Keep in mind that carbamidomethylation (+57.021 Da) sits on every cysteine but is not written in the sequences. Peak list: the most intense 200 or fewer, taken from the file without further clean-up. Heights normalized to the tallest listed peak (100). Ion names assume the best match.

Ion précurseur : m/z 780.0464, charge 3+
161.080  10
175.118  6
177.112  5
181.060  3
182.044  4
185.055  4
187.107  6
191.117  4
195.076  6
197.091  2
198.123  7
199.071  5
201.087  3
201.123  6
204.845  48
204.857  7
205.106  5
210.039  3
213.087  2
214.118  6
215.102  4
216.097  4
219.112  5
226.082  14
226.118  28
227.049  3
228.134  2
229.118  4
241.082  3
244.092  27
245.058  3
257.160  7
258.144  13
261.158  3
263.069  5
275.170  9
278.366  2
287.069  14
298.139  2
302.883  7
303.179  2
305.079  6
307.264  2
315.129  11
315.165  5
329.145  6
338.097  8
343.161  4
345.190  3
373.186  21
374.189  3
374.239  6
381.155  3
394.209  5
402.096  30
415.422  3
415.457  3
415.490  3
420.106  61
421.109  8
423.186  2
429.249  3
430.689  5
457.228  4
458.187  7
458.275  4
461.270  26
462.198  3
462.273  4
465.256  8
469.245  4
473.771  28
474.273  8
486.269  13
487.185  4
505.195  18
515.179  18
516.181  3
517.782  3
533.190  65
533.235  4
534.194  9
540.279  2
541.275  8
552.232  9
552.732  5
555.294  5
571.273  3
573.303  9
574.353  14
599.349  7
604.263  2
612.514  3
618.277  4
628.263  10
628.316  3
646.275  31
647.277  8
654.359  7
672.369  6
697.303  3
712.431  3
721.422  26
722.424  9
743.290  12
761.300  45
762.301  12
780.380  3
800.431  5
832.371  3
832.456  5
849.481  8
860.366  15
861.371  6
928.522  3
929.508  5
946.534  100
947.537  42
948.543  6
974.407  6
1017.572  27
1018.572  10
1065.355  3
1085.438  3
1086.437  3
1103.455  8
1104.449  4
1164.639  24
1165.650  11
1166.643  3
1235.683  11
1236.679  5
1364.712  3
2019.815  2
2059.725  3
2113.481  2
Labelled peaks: y2 +QK = 275.170; y3 +V = 374.239; y4 +S = 461.270; y5 +L = 574.353; y6 +F = 721.422; y7 +Q = 849.481; y8 +P = 946.534; y8(2+) = 473.771; y9 +A = 1017.572; y10 +F = 1164.639; y11 +A = 1235.683; y12 +E = 1364.712; b2 +[Acetyl]-DM[Oxidation] = 305.079; b3 +D = 420.106; b4 +L = 533.190; b5 +I = 646.275; b6 +D = 761.300; b7 +V = 860.366; b8 +N = 974.407; b9 +E = 1103.455; y2-18 = 257.160; y2-17 = 258.144; y7-17 = 832.456; y8-18 = 928.522; y8-17 = 929.508; y8-17(2+) = 465.256; b2-64 = 241.082; b2-18 = 287.069; b3-18 = 402.096; b4-18 = 515.179; b5-18 = 628.263; b6-64 = 697.303; b6-18 = 743.290; b9-18 = 1085.438; b9-17 = 1086.437; a4 = 505.195; a5 = 618.277; a7 = 832.371; internal-SV = 187.107; internal-AF-28 = 191.117; internal-PQ-28 = 198.123; internal-EA = 201.087; internal-LS = 201.123; internal-VN = 214.118; internal-DV = 215.102; internal-NE-28 = 216.097; internal-AF = 219.112; internal-NE-18 = 226.082; internal-PQ = 226.118; internal-VQ = 228.134; internal-DL = 229.118; internal-NE = 244.092; internal-FL = 261.158; internal-M[Oxidation]D = 263.069; internal-NEA = 315.129; internal-SVQ = 315.165; internal-DVN = 329.145; internal-VNE = 343.161; internal-PQF = 373.186; internal-DLID = 457.228; internal-DVNE = 458.187; internal-NEAF = 462.198; internal-PQFL = 486.269; internal-PQFLS = 573.303; internal-PQFLSV = 672.369; internal-PQF iso1 = 374.189; b3 iso1 = 421.109; y4 iso1 = 462.273; y8(2+) iso1 = 474.273; b4-18 iso1 = 516.181; b4 iso1 = 534.194; b5 iso1 = 647.277; y6 iso1 = 722.424; b6 iso1 = 762.301; b7 iso1 = 861.371; y8 iso1 = 947.537; y8 iso2 = 948.543; y9 iso1 = 1018.572; b9 iso1 = 1104.449; y10 iso1 = 1165.650; y10 iso2 = 1166.643; y11 iso1 = 1236.679
Best candidate: [Acetyl]-DM[Oxidation]DLIDVNEAFAPQFLSVQK
Est. probability: 85%
PTMs: acetylation on the N-terminus and oxidation on M2
Chemical formula: C104H160N24O35S
Monoisotopic mass: 2337.1199 Da
Precursor mass error: -1.1 ppm
Matched intensity: 80%
Backbone bonds with an ion: 17 of 19
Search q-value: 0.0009
Precursor neutral mass: 2337.117 Da

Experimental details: Biological source: Mus musculus. Sample details: treatment: anti-MCCA antibody pull-down. The proteins had been digested by trypsin. The measurements used Q Exactive as the mass spectrometer and HCD for fragmentation.